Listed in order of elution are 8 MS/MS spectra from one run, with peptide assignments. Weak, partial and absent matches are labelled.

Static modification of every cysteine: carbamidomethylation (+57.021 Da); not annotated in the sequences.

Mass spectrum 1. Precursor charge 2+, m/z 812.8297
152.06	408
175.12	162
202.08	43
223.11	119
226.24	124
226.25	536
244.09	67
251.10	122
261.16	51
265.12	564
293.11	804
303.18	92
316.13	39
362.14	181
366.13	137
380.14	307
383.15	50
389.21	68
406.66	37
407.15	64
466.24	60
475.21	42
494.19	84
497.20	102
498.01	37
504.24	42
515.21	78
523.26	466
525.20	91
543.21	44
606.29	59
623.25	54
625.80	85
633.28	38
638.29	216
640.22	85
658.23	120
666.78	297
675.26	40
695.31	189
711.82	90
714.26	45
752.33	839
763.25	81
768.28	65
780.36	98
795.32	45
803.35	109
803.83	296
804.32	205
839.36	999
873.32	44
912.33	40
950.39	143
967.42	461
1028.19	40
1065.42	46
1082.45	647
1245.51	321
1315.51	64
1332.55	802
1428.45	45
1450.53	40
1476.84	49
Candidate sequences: no confident match
Measured neutral mass: 1623.645 Da

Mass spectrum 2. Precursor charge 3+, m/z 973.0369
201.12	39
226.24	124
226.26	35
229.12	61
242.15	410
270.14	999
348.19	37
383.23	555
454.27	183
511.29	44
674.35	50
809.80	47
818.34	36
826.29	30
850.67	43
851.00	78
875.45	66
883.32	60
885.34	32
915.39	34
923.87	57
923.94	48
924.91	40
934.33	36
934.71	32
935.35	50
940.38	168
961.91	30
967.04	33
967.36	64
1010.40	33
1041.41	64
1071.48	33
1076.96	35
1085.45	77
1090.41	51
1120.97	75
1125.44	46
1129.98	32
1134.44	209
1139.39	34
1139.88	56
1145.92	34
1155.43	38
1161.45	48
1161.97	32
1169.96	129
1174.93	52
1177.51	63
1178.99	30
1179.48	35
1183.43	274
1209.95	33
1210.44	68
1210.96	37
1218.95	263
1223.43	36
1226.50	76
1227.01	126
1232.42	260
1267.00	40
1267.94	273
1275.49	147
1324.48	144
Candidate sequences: no reliable match
Measured neutral mass: 2916.089 Da

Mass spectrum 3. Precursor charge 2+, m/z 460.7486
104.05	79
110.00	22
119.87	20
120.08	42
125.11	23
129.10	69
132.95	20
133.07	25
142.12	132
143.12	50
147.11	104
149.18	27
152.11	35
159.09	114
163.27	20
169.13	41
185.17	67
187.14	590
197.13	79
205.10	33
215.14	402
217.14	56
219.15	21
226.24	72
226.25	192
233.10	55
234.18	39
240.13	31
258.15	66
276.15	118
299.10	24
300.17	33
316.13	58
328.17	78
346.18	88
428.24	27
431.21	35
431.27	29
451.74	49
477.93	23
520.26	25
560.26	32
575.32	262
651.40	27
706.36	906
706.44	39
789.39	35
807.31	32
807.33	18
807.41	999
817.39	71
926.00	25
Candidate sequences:
  ITMIWEK - highly likely, 85%
  anything else - less likely, 15%
Modified residues: none
Elemental formula: C43H69N9O11S
Measured neutral mass: 919.483 Da
Marked peaks: 807.41 = y6; 706.36 = y5; 187.14 = a2; 215.14 = b2; 575.32 = y4; 276.15 = y2; 159.09 = imm W; 147.11 = y1; 346.18 = b3; 197.13 = b2-H2O; 104.05 = imm M; 328.17 = b3-H2O; 129.10 = y1-H2O; 258.15 = y2-H2O; 316.13 = internal WE; 233.10 = internal TM; 451.74 = precursor-H2O 2+; 789.39 = y6-H2O; 431.21 = internal MIW; 300.17 = internal IW; 205.10 = internal TM-CO; 560.26 = internal MIWE

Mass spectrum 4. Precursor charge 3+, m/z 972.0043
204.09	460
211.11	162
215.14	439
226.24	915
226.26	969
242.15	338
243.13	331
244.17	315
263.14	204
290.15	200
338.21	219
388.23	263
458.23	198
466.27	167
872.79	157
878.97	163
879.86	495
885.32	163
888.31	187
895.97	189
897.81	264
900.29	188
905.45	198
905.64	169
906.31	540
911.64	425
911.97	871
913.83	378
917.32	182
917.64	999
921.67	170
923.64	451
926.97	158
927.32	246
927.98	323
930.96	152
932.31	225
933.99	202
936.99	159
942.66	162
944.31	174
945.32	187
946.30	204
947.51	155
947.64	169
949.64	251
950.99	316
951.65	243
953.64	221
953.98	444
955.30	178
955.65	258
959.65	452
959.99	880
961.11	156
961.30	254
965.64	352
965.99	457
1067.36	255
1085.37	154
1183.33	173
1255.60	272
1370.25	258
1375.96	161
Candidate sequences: unidentified
Measured neutral mass: 2912.991 Da

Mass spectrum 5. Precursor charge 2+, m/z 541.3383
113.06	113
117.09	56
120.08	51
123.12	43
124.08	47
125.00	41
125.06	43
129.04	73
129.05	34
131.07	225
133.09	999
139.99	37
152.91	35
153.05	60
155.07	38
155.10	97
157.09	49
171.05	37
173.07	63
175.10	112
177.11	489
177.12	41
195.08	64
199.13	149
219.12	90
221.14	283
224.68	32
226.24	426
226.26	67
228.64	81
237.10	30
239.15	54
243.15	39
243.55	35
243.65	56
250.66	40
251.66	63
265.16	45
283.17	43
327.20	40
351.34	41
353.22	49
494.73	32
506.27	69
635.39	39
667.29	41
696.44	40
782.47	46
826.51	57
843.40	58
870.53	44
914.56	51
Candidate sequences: no reliable match
Measured neutral mass: 1080.662 Da

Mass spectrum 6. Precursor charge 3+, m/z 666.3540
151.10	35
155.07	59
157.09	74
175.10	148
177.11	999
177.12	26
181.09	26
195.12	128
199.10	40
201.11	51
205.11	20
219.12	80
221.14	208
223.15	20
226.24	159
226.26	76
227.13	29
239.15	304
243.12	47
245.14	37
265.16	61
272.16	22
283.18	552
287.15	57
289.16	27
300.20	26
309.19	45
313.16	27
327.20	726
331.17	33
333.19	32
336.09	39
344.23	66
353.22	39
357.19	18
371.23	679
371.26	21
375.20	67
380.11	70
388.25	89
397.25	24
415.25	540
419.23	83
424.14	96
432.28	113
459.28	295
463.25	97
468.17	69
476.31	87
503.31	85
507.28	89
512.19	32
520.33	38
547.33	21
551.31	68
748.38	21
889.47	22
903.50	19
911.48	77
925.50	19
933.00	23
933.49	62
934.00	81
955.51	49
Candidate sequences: none found
Measured neutral mass: 1996.040 Da

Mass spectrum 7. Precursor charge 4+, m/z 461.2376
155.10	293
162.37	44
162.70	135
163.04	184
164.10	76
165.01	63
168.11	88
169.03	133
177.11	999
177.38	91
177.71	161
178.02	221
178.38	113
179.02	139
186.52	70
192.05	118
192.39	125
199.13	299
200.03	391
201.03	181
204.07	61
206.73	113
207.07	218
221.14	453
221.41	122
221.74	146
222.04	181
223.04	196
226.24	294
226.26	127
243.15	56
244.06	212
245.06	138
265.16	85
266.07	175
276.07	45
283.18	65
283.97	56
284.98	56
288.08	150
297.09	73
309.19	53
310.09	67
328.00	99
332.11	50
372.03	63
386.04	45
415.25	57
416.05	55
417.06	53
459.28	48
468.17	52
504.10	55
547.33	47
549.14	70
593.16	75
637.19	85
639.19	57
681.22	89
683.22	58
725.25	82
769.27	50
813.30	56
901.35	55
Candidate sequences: unknown
Measured neutral mass: 1840.921 Da

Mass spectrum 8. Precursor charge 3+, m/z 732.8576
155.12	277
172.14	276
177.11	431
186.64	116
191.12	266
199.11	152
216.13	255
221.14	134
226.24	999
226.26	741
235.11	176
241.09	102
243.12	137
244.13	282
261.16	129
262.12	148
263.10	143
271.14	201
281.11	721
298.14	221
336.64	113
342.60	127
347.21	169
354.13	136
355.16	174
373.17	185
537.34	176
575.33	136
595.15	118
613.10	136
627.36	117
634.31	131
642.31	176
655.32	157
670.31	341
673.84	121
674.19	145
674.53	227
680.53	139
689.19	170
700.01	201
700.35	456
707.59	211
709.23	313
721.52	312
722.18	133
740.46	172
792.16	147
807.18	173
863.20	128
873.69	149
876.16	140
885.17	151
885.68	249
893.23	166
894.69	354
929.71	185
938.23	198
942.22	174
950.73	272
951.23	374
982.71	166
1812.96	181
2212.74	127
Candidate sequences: not identified
Measured neutral mass: 2195.551 Da

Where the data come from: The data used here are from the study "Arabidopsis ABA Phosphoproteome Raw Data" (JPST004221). The sample was obtained from Arabidopsis thaliana. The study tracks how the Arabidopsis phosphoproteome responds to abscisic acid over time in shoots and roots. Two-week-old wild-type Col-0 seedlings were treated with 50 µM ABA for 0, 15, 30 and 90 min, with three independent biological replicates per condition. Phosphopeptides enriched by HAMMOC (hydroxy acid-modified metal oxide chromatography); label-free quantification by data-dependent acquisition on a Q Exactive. Proteins were proteolysed with trypsin. Fragmentation by HCD; spectra measured on Q Exactive.